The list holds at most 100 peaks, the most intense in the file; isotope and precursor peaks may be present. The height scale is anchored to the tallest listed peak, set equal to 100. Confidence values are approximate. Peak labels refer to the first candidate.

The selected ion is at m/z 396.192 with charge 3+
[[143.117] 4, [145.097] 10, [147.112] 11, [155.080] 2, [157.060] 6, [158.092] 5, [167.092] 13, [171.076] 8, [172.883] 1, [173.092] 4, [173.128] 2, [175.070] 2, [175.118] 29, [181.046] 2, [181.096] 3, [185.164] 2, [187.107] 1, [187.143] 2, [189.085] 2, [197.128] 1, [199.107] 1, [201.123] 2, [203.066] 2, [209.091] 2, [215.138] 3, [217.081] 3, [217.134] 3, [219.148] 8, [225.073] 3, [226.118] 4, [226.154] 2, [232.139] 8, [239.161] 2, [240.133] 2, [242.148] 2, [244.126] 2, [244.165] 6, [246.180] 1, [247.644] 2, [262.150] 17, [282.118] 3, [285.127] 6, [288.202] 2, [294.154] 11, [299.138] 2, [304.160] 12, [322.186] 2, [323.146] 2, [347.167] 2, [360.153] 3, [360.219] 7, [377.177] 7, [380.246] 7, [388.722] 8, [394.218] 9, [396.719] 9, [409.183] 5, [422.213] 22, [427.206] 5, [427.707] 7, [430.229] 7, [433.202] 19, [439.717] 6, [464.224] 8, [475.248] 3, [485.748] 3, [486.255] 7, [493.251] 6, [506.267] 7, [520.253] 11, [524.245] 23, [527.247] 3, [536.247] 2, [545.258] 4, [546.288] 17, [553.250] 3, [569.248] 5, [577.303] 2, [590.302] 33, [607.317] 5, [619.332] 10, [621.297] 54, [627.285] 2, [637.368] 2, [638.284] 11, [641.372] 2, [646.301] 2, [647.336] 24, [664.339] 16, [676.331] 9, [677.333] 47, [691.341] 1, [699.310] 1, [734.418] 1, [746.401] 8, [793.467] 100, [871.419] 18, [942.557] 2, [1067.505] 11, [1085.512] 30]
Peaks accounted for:
175.12 → y1 +R
322.19 → y2 +F
493.25 → y4 +GN
590.30 → y5 +P
677.33 → y6 +S
871.42 → y7 +H[+57.0215]
485.75 → y8++ +V
1085.51 → y9 +D
217.08 → b2 +TD
299.14 → b5++ +VH[+57.0215]S
158.09 → y1-NH3
427.21 → y7-H2O++
1067.51 → y9-H2O
189.09 → a2
409.18 → int DVH[+57.0215]
Peptide call: TDVH[+57.0215]SPGNFR (confidence 90%)
Mods: carbamidomethylation on H4
Elemental formula: C50H75N17O17
Theoretical neutral mass: 1185.5527 Da
Cleavages seen: 8 of 9
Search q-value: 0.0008
Observed mass: 1185.554 Da
Order not shown by the fragments: G7-N8

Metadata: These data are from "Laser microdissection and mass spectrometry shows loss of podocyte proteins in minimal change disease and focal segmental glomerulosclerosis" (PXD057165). Sample organism: Homo sapiens. Sample conditions: material: kidney glomeruli (laser-microdissected, FFPE biopsy); clinical group: control (time zero kidney transplant). Digestion of the proteins employed trypsin. Recorded on Q Exactive.